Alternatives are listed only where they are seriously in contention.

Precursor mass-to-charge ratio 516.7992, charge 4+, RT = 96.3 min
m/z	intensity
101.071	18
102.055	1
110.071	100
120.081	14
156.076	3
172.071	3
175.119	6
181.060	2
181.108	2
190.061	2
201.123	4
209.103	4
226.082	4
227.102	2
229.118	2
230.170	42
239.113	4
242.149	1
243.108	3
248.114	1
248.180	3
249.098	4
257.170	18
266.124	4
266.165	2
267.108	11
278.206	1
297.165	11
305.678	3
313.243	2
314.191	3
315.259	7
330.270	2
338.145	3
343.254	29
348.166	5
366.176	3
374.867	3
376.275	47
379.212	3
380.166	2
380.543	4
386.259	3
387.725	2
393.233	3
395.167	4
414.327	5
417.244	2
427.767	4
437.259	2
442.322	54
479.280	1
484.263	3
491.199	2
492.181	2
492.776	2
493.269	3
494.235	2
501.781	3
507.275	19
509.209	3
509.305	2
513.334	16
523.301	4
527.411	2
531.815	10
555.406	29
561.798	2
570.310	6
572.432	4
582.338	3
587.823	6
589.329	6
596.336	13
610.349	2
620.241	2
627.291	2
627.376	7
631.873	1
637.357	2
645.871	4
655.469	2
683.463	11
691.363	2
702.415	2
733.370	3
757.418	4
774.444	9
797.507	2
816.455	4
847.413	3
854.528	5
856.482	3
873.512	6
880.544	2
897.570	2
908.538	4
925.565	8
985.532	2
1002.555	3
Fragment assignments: 376.275: y1 | 513.334: y2 | 257.170: y2^2 | 627.376: y3 | 314.191: y3^2 | 774.444: y4 | 387.725: y4^2 | 873.512: y5 | 437.259: y5^2 | 1002.555: y6 | 501.781: y6^2 | 570.310: y7^2 | 380.543: y7^3 | 691.363: y10^2 | 343.254: b1 | 442.322: b2 | 555.406: b3 | 683.463: b4 | 797.507: b5 | 854.528: b6 | 925.565: b7 | 531.815: b8^2 | 596.336: b9^2 | 645.871: b10^2 | 610.349: y3-NH3 | 305.678: y3-NH3^2 | 757.418: y4-NH3 | 379.212: y4-NH3^2 | 856.482: y5-NH3 | 985.532: y6-NH3 | 492.776: y6-H2O^2 | 493.269: y6-NH3^2 | 561.798: y7-NH3^2 | 908.538: b7-NH3 | 523.301: b8-NH3^2 | 587.823: b9-NH3^2 | 637.357: b10-NH3^2 | 315.259: a1 | 414.327: a2 | 527.411: a3 | 655.469: a4 | 897.570: a7 | 172.071: int NG | 181.108: int AH-CO | 201.123: int EV-CO | 209.103: int AH | 229.118: int EV | 239.113: int HE-CO | 242.149: int LQ | 243.108: int QN | 249.098: int HE-H2O | 266.124: int GAH | 267.108: int HE | 338.145: int AHE | 348.166: int HEV-H2O | 366.176: int HEV | 380.166: int NGAH | 395.167: int GAHE | 101.071: imm Q | 102.055: imm E | 110.071: imm H | 120.081: imm F | 230.170: intact tag
Plausible peptides:
1. [+229.1629]-LVLQNGAHEVFNHK[+229.1629] | 99%
Molecular formula: C88[13C]8H152N24[15N]2O24 | Theoretical neutral mass: 2063.1682 Da | Precursor mass error: -0.2 ppm | Intensity explained: 83% | Order not fixed by the main ion series: none

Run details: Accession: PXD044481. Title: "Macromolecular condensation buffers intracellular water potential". The specimen is from Mus musculus. Sample details: material: primary lung fibroblasts; tmt channels: control, hypoosmotic, hyperosmotic, low temperature, high temperature (duplicates) mixed in one run. Cleavage enzyme: trypsin. Instrument used: Q Exactive. Fragmentation used: HCD.